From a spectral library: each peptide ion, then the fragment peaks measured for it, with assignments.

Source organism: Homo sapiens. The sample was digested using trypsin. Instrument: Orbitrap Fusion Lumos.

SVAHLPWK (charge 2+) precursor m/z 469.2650
	[104.05,11]
	[110.07,30] (imm. H)
	[120.08,12]
	[129.10,28] (y1-H2O)
	[130.09,18] (y1-NH3)
	[136.08,19]
	[143.12,16]
	[147.11,25] (y1)
	[159.11,100] (a2)
	[175.12,29]
	[178.20,25]
	[187.11,25] (b2)
	[209.10,19] (int. AH)
	[215.14,27]
	[243.13,14]
	[251.15,16] (int. HL)
	[284.14,18] (int. PW)
	[308.17,13]
	[322.19,19] (int. AHL)
	[333.19,17] (y2)
	[340.70,18] (y5 2+)
	[354.14,11]
	[367.21,13] (a4)
	[376.22,28] (y6 2+)
	[395.21,25] (b4)
	[430.25,68] (y3)
	[472.29,23]
	[504.24,12]
	[508.29,23] (b5)
	[536.29,20]
	[543.33,22] (y4)
	[575.28,18]
	[635.36,17]
	[672.34,45]
	[674.37,14]
	[678.36,29]
	[679.35,12]
	[696.35,55]
	[751.43,36] (y6)
	[825.40,38]
Probability correct: 0.99

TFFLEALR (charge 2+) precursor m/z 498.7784
	[101.07,5]
	[110.07,5]
	[120.08,22] (imm. F)
	[136.08,4]
	[143.12,5]
	[154.16,3]
	[158.09,3] (y1-NH3)
	[175.12,23] (y1)
	[177.10,3]
	[178.19,3]
	[183.15,3]
	[201.09,3] (int. EA)
	[221.13,100] (a2)
	[225.20,3]
	[233.16,6] (int. FL-CO)
	[249.12,22] (b2)
	[254.19,4]
	[261.16,4] (int. FL)
	[267.15,4]
	[268.25,4]
	[271.18,3] (y2-NH3)
	[295.15,4]
	[329.15,4]
	[359.24,11] (y3)
	[367.23,5]
	[368.24,20]
	[390.19,11]
	[396.19,4] (b3)
	[426.18,7]
	[459.27,4]
	[481.25,5]
	[481.32,6]
	[488.28,23] (y4)
	[490.23,6]
	[601.36,34] (y5)
	[671.42,3]
	[748.43,97] (y6)
	[869.37,3]
	[881.55,4]
	[895.50,5] (y7)
Probability correct: 0.99

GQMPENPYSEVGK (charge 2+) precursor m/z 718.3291
	[129.10,34] (y1-H2O)
	[136.08,11] (imm. Y)
	[147.11,22] (y1)
	[156.08,18]
	[169.06,37] (b2-NH3)
	[175.12,19]
	[178.22,19]
	[183.15,19]
	[186.09,100] (b2)
	[199.11,11] (int. PE-CO)
	[200.10,10]
	[204.13,21] (y2)
	[227.10,15] (int. PE)
	[234.14,33]
	[235.12,11]
	[236.12,11]
	[253.13,46]
	[260.20,22]
	[288.20,31]
	[302.11,11]
	[313.19,19]
	[341.11,12]
	[341.15,23] (int. PEN)
	[407.26,13]
	[444.28,41]
	[519.27,16] (y5)
	[560.27,29] (y10 2+)
	[588.81,13]
	[670.85,16]
	[701.37,10]
	[779.40,43] (y7)
	[893.43,21] (y8)
	[897.43,13]
	[917.45,14]
	[994.48,60]
	[1022.46,16] (y9)
	[1081.46,12]
	[1119.53,75] (y10)
	[1204.61,12]
	[1250.58,11] (y11)
Probability correct: 0.99